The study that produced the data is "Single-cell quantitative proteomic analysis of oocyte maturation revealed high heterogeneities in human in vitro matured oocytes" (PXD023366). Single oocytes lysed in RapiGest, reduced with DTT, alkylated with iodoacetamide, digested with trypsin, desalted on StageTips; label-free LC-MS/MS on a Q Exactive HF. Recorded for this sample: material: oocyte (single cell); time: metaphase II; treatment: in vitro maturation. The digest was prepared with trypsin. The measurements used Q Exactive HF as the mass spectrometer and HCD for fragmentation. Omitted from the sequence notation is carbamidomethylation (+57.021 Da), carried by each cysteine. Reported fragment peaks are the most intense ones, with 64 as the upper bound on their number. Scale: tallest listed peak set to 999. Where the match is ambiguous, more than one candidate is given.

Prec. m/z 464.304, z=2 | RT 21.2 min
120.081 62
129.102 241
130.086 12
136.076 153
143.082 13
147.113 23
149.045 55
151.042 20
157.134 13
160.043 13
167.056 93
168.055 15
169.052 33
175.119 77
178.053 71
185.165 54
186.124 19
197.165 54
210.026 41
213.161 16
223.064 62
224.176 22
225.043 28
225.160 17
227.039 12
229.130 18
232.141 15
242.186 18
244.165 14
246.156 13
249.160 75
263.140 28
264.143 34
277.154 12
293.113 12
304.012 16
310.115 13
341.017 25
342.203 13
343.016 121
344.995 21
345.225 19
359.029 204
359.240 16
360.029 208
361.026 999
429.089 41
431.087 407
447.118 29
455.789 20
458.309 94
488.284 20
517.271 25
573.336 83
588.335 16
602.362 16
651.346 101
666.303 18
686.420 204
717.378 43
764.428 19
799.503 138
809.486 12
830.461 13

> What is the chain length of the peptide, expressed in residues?
8 residues in total.

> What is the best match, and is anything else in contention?
KLLDIVAR (very strong)

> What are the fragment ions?
y1 175.12
b2-H2O 224.18
b2-NH3 225.16
y2-NH3 229.13
b2 242.19
y2 246.16
y3 345.23
parent-NH3(2+) 455.79
y4 458.31
y5 573.34
y6 686.42
y7 799.50

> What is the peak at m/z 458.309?
The m/z 458.309 peak is y4, meaning the last 4 residues (IVAR), charge 1+.

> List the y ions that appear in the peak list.
y1, y2, y3, y4, y5, y6 and y7.

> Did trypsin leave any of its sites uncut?
The sequence shows 1: after K1.

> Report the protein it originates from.
Heat shock protein 75 kDa, mitochondrial (TRAP1, Q12931), residues 96 to 103.